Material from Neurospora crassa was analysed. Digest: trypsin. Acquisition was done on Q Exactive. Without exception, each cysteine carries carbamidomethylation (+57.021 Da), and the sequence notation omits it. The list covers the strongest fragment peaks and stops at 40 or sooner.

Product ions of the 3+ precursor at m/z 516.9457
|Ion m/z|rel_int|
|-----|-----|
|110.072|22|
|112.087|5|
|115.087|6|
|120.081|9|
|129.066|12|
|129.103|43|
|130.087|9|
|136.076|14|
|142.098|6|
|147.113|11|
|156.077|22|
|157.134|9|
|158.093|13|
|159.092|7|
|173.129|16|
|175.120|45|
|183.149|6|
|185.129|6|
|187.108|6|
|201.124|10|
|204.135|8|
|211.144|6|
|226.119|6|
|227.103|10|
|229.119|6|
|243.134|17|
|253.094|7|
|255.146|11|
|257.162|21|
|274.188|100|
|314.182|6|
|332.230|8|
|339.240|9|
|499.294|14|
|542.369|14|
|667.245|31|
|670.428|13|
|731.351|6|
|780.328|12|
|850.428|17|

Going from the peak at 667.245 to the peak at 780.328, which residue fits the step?
Gap 113.083: leucine or isoleucine (L/I), residue mass 113.084.

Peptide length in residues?
Length: 16 residues.

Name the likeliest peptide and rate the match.
DHGEGGNIVGAPLKGK
Confidence: good
Next best: none

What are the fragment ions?
129.103 (y1-H2O) | 667.245 (b7) | 110.072 (immonium H) | 542.369 (y5) | 670.428 (y7) | 780.328 (b8) | 147.113 (y1) | 130.087 (y1-NH3) | 339.240 (internal PLK) | 332.230 (y3) | 204.135 (y2) | 253.094 (b2) | 226.119 (internal GAP) | 187.108 (y2-NH3)

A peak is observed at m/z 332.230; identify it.
The ion at m/z 332.230 is y3, corresponding to the last 3 residues (KGK), charge 1+.

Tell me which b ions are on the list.
b2, b7 and b8.

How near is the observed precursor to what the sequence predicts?
Calculated m/z: 516.9425; error: +6.2 ppm.